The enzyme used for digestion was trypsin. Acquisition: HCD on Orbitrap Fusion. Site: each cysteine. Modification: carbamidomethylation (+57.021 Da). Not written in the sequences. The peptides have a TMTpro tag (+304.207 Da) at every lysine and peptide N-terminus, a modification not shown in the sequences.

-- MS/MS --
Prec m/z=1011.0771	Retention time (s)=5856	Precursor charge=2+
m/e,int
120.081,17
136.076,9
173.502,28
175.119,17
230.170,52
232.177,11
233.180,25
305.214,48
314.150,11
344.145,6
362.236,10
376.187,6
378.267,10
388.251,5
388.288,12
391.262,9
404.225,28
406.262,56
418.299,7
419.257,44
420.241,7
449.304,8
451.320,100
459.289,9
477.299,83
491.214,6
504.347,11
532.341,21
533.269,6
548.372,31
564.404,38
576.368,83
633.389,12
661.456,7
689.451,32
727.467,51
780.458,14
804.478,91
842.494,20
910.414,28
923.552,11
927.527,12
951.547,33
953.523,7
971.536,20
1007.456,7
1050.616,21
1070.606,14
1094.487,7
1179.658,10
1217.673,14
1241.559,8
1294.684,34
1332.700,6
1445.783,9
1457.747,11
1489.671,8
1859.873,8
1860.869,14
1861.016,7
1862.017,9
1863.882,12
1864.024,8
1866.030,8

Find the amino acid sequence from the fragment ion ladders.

Given a precursor m/z of 1011.0771 and a charge of 2+, the neutral mass equals 2020.140 Da.

Beginning at water plus a proton (19.018), read the y ions from the C-terminus:
y1 451.320: +432.302 = K(+304.21)
y2 564.404: +113.084 = L/I
y3 727.467: +163.063 = Y
y4 842.494: +115.027 = D
y5 971.536: +129.042 = E
y6 1070.606: +99.070 = V
y7 1217.673: +147.067 = F
y8 1332.700: +115.027 = D
y9 1445.783: +113.083 = L/I
Taking the last y ion from MH+ leaves 575.36 = a gap, not read here

The b series is read from the N-terminus and starts from a proton (1.007):
b1 406.262: +405.255 = T with the terminal +304.21
b2 477.299: +71.037 = A
b3 576.368: +99.069 = V
b4 689.451: +113.083 = L/I
b5 804.478: +115.027 = D
b6 951.547: +147.069 = F
b7 1050.616: +99.069 = V
b8 1179.658: +129.042 = E
b9 1294.684: +115.026 = D
b10 1457.747: +163.063 = Y
From the end of the b ladder to the whole peptide (MH+, less water): 545.39 = perhaps K(+304.21) + L/I (order unknown)

The matching peptide is TAVLDFVEDYLK; 2020.138 Da is its calculated mass. The mass differences alone cannot distinguish L from I.

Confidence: 99%
Interpreted peaks:
- imm F, 120.081
- imm Y, 136.076
- intact tag, 305.214
- int VED, 344.145
- int LDF, 376.187
- a1, 378.267
- b1, 406.262
- a2, 449.304
- y1, 451.320
- b2-H2O, 459.289
- b2, 477.299
- int DFVE, 491.214
- a3, 548.372
- y2, 564.404
- b3, 576.368
- a4, 661.456
- b4, 689.451
- y3, 727.467
- b5, 804.478
- y4, 842.494
- a6, 923.552
- b6, 951.547
- y5-H2O, 953.523
- y5, 971.536
- b7, 1050.616
- y6, 1070.606
- b8, 1179.658
- y7, 1217.673
- b9, 1294.684
- y8, 1332.700
- y9, 1445.783
- b10, 1457.747
Likely co-fragmented peptide: NITFFSTNCVEGTAR, charge 2, m/z 1011.01; its peaks: y1 175.119, y4 404.225, b2 532.341, y5 533.269, b3 633.389, b4 780.458, b5 927.527, y9 1007.456, y10 1094.487, y11 1241.559, y13 1489.671